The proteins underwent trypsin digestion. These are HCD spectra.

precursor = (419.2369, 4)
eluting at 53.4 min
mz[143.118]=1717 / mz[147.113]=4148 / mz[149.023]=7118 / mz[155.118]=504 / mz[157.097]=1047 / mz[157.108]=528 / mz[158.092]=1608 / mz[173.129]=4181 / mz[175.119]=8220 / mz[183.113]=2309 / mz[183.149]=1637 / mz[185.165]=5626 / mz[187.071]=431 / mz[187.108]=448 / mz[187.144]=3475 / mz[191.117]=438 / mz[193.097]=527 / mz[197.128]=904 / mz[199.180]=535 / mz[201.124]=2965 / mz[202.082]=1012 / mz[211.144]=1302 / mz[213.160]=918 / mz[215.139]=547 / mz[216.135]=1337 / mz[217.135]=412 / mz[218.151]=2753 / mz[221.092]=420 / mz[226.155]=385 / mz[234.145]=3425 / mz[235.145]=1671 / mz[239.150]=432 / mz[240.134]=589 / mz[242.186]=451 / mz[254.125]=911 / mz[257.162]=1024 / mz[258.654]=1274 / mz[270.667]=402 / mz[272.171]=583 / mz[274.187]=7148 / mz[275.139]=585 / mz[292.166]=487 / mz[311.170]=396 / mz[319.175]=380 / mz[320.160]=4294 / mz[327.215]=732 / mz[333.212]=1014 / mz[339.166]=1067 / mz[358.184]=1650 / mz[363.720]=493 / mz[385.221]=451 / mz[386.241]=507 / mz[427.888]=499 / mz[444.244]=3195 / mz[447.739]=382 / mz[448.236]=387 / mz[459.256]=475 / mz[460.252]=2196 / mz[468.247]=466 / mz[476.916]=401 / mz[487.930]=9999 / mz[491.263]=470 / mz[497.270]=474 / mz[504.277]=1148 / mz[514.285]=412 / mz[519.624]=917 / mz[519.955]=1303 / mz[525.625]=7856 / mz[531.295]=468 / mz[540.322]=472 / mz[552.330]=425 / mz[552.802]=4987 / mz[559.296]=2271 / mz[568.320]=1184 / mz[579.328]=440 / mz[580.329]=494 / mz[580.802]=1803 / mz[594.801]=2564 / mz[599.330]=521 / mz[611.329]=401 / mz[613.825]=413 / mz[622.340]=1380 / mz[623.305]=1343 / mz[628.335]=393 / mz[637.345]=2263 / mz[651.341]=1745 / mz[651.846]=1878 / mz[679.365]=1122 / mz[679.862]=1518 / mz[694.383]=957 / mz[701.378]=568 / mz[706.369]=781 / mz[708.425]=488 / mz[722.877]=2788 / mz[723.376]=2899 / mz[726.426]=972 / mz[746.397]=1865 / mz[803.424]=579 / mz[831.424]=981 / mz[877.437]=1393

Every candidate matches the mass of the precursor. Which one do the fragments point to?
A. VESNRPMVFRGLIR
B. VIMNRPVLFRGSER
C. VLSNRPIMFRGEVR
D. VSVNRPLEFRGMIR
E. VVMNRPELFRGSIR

C, which is VLSNRPIMFRGEVR.

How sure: 0.99
Labelled peaks:
y1-H2O 157.108
y1-NH3 158.092
y1 175.119
a2 185.165
b2 213.160
y2-NH3 257.162
y2 274.187
int SNR 358.184
y3-H2O 385.221
y7²⁺ 447.739
y7²⁺+i 448.236
y4 460.252
y12³⁺ 487.930
y8²⁺ 504.277
y13³⁺ 525.625
b5-H2O 552.330
y9²⁺ 552.802
y5-NH3 599.330
y10-NH3²⁺ 622.340
y11-NH3²⁺ 679.365
y11-NH3²⁺+i 679.862
y12-NH3²⁺ 722.877
y12-NH3²⁺+i 723.376
y6-NH3 746.397
y7-NH3 877.437